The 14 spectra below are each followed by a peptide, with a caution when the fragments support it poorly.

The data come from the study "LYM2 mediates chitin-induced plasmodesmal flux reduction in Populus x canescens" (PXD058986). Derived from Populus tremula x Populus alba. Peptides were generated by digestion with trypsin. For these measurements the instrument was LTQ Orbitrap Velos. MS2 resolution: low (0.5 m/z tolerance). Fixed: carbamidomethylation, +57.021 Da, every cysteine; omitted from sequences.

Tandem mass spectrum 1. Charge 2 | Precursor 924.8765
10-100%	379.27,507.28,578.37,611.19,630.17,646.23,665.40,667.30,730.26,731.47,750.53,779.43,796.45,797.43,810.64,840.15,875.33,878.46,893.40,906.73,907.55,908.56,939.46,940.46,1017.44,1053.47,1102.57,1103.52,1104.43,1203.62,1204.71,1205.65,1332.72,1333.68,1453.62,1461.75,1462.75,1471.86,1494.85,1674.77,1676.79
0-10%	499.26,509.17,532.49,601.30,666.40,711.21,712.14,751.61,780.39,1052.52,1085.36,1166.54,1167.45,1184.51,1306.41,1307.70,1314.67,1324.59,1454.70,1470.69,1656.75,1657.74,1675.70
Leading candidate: none found

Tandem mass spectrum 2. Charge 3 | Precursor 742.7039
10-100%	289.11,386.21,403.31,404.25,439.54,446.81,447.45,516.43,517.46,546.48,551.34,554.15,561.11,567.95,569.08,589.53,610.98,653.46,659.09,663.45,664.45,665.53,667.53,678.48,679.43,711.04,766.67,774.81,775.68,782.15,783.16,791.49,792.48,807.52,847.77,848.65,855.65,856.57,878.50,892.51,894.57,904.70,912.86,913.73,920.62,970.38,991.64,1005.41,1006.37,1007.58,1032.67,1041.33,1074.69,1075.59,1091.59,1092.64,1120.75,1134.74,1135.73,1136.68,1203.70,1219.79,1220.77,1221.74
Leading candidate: none found

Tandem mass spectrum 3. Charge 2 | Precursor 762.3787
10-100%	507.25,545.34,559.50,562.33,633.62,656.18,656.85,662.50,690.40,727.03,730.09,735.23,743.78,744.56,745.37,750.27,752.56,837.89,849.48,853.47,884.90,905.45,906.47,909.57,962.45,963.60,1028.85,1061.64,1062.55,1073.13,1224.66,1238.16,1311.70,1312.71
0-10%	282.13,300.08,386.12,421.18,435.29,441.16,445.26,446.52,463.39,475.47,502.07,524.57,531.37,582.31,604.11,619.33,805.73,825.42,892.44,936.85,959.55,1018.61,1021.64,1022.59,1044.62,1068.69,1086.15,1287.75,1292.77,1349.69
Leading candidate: IVSYVGGIDLCDGR
Est. probability: 0.99
Ion assignments:
| m/z | ion |
|---|---|
| 282.13 | b3-H2O+ |
| 300.08 | b3+ |
| 435.29 | a4+ |
| 445.26 | b4-H2O+ |
| 463.39 | b4+ |
| 507.25 | y4+ |
| 531.37 | y10++ |
| 545.34 | b5-NH3+ |
| 562.33 | b5+ |
| 619.33 | b6+ |
| 656.18 | y12++ |
| 735.23 | y6+ |
| 905.45 | y8+ |
| 906.47 | y8+ isotope |
| 962.45 | y9+ |
| 963.60 | y9+ isotope |
| 1061.64 | y10+ |
| 1062.55 | y10+ isotope |
| 1224.66 | y11+ |
| 1292.77 | b12+ |
| 1311.70 | y12+ |
| 1312.71 | y12+ isotope |
| 1349.69 | b13+ |

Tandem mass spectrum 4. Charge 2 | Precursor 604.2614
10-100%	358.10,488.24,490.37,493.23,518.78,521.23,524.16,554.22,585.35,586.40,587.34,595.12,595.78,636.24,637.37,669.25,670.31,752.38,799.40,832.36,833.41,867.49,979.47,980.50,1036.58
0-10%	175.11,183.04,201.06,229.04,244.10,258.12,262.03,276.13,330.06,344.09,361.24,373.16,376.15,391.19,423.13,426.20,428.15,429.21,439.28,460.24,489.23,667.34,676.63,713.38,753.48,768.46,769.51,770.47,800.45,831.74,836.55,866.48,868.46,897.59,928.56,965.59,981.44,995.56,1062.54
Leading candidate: EVFYDYEDK
Est. probability: 0.95
Ion assignments:
| m/z | ion |
|---|---|
| 201.06 | a2+ |
| 229.04 | b2+ |
| 244.10 | y2-H2O+ |
| 262.03 | y2+ |
| 358.10 | b3-H2O+ |
| 373.16 | y3-H2O+ |
| 376.15 | b3+ |
| 391.19 | y3+ |
| 490.37 | y7++ |
| 521.23 | b4-H2O+ |
| 554.22 | y4+ |
| 595.12 | parent-H2O++ |
| 636.24 | b5-H2O+ |
| 669.25 | y5+ |
| 670.31 | y5+ isotope |
| 799.40 | b6-H2O+ |
| 800.45 | b6-H2O+ isotope |
| 832.36 | y6+ |
| 833.41 | y6+ isotope |
| 979.47 | y7+ |

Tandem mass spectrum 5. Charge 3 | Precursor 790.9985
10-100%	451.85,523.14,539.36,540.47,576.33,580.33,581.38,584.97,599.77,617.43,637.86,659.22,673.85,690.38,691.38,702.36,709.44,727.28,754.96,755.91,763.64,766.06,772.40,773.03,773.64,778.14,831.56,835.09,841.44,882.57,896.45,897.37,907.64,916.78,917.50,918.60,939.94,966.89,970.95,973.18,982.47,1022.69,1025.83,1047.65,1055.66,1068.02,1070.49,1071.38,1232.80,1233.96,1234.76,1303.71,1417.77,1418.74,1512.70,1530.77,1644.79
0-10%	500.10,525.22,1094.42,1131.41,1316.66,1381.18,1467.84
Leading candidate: no confident match

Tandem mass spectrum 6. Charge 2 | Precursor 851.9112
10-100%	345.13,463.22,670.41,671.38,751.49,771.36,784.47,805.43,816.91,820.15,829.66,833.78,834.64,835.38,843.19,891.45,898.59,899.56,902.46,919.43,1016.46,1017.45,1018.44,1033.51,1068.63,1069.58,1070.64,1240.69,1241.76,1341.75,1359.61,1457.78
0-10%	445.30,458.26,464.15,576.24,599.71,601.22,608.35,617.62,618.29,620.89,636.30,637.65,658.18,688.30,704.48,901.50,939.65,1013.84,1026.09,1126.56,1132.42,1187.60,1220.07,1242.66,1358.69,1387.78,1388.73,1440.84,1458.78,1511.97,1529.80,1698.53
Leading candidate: ASSQSDFPHLVSQGSR
Est. probability: 0.30
Ion assignments:
| m/z | ion |
|---|---|
| 576.24 | b6+ |
| 820.15 | b8+ |
| 843.19 | parent-H2O++ |
| 1457.78 | y13+ |
| 1458.78 | y13+ isotope |

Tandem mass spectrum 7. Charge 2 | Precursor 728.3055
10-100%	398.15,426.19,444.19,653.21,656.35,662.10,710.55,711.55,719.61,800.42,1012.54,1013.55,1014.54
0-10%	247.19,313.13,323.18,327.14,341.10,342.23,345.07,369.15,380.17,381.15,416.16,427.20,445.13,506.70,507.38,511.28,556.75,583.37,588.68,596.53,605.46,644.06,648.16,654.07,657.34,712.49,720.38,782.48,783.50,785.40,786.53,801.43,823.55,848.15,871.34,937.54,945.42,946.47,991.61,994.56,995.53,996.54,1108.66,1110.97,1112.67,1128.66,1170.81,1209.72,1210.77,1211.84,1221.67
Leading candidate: not identified

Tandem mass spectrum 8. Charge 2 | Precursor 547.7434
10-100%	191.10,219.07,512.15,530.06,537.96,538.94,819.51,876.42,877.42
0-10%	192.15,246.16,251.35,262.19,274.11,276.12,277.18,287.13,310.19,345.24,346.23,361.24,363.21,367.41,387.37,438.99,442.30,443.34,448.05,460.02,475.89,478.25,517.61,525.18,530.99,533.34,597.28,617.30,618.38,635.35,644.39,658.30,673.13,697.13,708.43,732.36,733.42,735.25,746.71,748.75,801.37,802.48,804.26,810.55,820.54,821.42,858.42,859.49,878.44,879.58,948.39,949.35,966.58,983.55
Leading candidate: AFGSDGSYYK
Est. probability: 0.98
Ion assignments:
| m/z | ion |
|---|---|
| 191.10 | a2+ |
| 219.07 | b2+ |
| 276.12 | b3+ |
| 310.19 | y2+ |
| 363.21 | b4+ |
| 478.25 | b5+ |
| 512.15 | y9++ |
| 538.94 | parent-H2O++ |
| 617.30 | y5+ |
| 618.38 | y5+ isotope |
| 732.36 | y6+ |
| 733.42 | y6+ isotope |
| 801.37 | y7-H2O+ |
| 802.48 | y7-H2O+ isotope |
| 819.51 | y7+ |
| 820.54 | y7+ isotope |
| 858.42 | y8-H2O+ |
| 859.49 | y8-H2O+ isotope |
| 876.42 | y8+ |
| 877.42 | y8+ isotope |
| 948.39 | b9+ |
| 949.35 | b9+ isotope |

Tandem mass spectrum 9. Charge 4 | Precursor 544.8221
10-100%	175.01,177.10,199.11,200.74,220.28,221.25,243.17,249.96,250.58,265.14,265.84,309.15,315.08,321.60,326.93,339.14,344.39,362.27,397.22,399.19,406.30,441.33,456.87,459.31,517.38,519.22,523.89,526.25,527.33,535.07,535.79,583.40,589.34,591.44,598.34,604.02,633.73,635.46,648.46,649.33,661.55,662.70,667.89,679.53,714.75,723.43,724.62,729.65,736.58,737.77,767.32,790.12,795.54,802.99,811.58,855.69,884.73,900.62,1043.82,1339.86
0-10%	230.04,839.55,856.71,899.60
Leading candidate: no confident match

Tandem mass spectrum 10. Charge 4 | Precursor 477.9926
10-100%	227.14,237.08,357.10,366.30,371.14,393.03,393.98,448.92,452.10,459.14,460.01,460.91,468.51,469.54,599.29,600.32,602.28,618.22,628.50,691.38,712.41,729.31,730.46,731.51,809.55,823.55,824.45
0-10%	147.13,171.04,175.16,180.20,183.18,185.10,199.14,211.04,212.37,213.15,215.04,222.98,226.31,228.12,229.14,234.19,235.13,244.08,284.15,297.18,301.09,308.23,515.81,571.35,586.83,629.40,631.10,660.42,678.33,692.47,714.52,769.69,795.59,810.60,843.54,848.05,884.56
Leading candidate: unknown

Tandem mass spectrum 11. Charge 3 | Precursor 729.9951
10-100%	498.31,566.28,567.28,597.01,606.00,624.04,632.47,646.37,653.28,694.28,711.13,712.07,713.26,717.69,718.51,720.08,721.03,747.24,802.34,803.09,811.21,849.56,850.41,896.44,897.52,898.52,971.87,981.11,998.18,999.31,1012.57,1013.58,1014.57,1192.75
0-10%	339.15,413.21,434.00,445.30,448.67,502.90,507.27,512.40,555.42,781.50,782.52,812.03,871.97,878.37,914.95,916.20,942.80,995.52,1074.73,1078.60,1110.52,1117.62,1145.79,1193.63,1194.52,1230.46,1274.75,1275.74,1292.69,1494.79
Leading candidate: unidentified

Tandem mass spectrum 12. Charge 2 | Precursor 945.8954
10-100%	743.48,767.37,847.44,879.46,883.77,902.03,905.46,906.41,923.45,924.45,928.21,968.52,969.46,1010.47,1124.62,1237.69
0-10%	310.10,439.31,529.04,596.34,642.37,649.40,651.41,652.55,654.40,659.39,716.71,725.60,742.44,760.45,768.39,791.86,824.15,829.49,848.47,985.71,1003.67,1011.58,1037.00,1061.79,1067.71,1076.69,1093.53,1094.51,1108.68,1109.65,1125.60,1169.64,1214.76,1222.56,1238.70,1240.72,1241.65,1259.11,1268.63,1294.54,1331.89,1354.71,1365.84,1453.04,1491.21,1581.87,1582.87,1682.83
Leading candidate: no confident match

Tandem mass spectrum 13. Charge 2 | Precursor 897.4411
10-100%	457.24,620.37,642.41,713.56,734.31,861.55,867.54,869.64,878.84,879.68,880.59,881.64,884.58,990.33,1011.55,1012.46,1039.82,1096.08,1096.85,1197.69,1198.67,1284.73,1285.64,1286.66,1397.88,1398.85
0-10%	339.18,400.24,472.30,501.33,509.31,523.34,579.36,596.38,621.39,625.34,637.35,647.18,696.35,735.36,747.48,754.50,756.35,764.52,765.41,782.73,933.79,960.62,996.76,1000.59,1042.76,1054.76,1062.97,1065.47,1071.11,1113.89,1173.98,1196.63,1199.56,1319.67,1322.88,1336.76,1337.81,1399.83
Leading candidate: unknown

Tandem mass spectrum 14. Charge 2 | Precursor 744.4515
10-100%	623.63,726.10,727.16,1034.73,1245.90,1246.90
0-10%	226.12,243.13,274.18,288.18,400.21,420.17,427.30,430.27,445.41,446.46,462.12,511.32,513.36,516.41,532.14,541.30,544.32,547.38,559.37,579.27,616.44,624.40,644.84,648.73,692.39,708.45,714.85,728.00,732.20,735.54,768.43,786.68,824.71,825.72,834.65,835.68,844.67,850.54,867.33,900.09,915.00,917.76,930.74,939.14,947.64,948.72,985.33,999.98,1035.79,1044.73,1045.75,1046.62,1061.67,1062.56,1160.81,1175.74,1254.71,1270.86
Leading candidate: NQPNPLPVLAILAK
Est. probability: 0.45
Ion assignments:
| m/z | ion |
|---|---|
| 226.12 | b2-NH3+ |
| 243.13 | b2+ |
| 623.63 | y12++ |
| 735.54 | parent-H2O++ |
| 824.71 | y8+ |
| 825.72 | y8+ isotope |
| 1034.73 | y10+ |
| 1035.79 | y10+ isotope |
| 1044.73 | b10+ |
| 1045.75 | b10+ isotope |
| 1245.90 | y12+ |
| 1246.90 | y12+ isotope |